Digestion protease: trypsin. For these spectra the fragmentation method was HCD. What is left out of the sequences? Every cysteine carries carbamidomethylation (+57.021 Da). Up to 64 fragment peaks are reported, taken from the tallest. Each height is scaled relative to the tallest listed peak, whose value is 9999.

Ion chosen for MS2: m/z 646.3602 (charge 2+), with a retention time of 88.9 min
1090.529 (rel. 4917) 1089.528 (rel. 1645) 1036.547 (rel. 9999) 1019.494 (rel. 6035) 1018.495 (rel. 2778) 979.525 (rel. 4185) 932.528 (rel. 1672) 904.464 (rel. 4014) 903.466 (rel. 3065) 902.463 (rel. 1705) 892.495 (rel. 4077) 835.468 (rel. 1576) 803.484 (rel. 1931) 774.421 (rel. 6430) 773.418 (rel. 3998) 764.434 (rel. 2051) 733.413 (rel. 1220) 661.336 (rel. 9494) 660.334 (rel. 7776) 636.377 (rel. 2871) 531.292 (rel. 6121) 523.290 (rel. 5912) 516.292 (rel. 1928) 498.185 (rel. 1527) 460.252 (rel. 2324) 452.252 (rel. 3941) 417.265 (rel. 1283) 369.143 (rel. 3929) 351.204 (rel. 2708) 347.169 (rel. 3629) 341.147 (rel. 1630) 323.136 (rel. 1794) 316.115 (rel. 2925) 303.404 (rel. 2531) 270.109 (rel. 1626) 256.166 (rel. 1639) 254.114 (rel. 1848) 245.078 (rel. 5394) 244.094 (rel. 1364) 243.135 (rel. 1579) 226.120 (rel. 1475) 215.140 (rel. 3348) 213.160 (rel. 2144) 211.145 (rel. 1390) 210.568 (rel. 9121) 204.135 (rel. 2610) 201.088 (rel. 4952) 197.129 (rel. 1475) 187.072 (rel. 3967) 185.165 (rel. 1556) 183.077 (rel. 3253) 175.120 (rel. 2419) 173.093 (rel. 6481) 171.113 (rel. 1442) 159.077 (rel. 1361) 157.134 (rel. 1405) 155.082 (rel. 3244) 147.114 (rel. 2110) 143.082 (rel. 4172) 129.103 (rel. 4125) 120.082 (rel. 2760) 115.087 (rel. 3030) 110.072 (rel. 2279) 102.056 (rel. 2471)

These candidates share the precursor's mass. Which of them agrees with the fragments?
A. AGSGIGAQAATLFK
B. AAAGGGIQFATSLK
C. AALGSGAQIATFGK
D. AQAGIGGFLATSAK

C.

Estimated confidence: firm
Peak identities:
147.114  y1
204.135  y2
351.204  y3
452.252  y4
523.290  y5
636.377  y6
764.434  y7
835.468  y8
892.495  y9
979.525  y10
1036.547  y11
143.082  b2
256.166  b3
129.103  y1-18
115.087  a2
120.082  immonium F
Probable co-eluting peptide: EAADELEALRGD, charge 2, m/z 644.81; its peaks: b2 201.088, y3 347.169, y4 460.252, y5 531.292, y6 660.334, y7 773.418, y8 902.463